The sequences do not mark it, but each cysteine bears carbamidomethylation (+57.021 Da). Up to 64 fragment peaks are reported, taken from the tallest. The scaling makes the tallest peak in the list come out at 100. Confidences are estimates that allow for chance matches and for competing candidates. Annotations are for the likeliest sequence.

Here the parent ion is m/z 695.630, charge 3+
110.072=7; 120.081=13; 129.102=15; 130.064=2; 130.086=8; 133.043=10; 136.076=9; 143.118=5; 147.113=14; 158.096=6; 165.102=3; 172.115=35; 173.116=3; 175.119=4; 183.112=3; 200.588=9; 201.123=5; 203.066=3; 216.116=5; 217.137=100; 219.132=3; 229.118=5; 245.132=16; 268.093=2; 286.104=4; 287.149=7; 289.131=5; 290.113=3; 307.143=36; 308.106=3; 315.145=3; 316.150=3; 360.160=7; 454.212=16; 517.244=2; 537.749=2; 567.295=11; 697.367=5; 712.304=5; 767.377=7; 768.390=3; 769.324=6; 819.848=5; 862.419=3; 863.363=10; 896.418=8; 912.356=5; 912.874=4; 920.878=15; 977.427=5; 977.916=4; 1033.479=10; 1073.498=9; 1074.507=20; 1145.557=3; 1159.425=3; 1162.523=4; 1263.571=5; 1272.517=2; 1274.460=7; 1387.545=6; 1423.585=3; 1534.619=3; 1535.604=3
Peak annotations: 147.113: y_1 +K | 307.143: y_2 +C | 454.212: y_3 +F | 567.295: y_4 +L | 767.377: y_6 +AE | 896.418: y_7 +E | 1033.479: y_8 +H | 517.244: y_8^2+ | 1162.523: y_9 +E | 1263.571: y_10 +T | 712.304: y_11^2+ +C | 769.324: y_12^2+ +N | 819.848: y_13^2+ +T | 863.363: y_14^2+ +S | 920.878: y_15^2+ +D | 977.427: y_16^2+ +L | 245.132: b_2 +ML | 360.160: b_3 +D | 129.102: y_1-H2O | 130.086: y_1-NH3 | 289.131: y_2-H2O | 912.356: y_15-NH3^2+ | 217.137: a_2 | 201.123: LD-CO internal | 203.066: DS internal | 229.118: LD internal | 308.106: FC internal | 316.150: LDS internal | 110.072: Imm-H | 120.081: Imm-F | 133.043: Imm-C(cam)
Likeliest peptide: MLDSTNCTEHEAELFCK
Match confidence: confident
Modifications: only the fixed ones | Elemental formula: C85H133N23O32S3 | Bonds covered: 15 of 16 | Source protein: LIM zinc-binding domain-containing protein (GEV33_013771, A0A8J6L7Q2) | Location: 50-66 | Neutral mass: 2083.868 Da | Stretches of unproven order: A12-E13

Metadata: Origin (species): Tenebrio molitor. Digested with trypsin. Spectra were recorded on Q Exactive HF using HCD fragmentation.